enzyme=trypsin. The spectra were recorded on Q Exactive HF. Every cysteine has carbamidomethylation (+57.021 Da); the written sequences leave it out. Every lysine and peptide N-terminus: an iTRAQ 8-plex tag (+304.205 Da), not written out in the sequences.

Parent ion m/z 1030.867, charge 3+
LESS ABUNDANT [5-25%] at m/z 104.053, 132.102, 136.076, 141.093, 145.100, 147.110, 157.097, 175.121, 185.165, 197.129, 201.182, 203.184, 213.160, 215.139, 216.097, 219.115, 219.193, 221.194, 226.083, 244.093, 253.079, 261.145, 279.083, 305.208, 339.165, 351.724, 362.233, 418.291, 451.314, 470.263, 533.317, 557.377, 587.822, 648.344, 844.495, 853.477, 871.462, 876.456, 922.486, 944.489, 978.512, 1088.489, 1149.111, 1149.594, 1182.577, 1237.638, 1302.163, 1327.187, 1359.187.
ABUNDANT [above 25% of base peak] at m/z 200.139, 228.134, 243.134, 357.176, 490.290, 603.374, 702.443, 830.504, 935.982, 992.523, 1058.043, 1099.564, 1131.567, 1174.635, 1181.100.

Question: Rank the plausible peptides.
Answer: GQIVQSQEPANREEIMM(ox)VLENIEL (prob. 95%)

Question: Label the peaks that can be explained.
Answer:
- 104.053: M immonium
- 132.102: y1
- 185.165: internal IV-CO
- 200.139: internal VQ-CO
- 213.160: internal IV
- 216.097: internal QS
- 226.083: internal EN-H2O
- 228.134: internal VQ
- 243.134: y2-H2O
- 244.093: internal EN
- 261.145: y2
- 279.083: internal MM(ox)
- 339.165: internal LEN-H2O
- 357.176: internal LEN
- 362.233: b1
- 470.263: y4-H2O
- 490.290: b2
- 603.374: b3
- 702.443: b4
- 830.504: b5
- 871.462: b13++
- 935.982: b14++
- 992.523: b15++
- 1058.043: b16++
- 1131.567: b17++
- 1174.635: b8
- 1181.100: b18++
- 1237.638: b19++
- 1302.163: b20++
- 1359.187: b21++

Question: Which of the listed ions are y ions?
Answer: y1 and y2.

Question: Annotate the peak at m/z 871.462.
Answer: m/z 871.462, ion b13++, the first 13 residues (GQIVQSQEPANRE), charge 2+.

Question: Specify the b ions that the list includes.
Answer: b1, b2, b3, b4, b5, b8, b13, b14, b15, b16, b17, b18, b19, b20 and b21.

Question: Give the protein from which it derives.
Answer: Putative basement membrane-specific heparan sulfate proteoglycan core protein-like (C7M84_024879, A0A423TZT5), residues 33 to 56.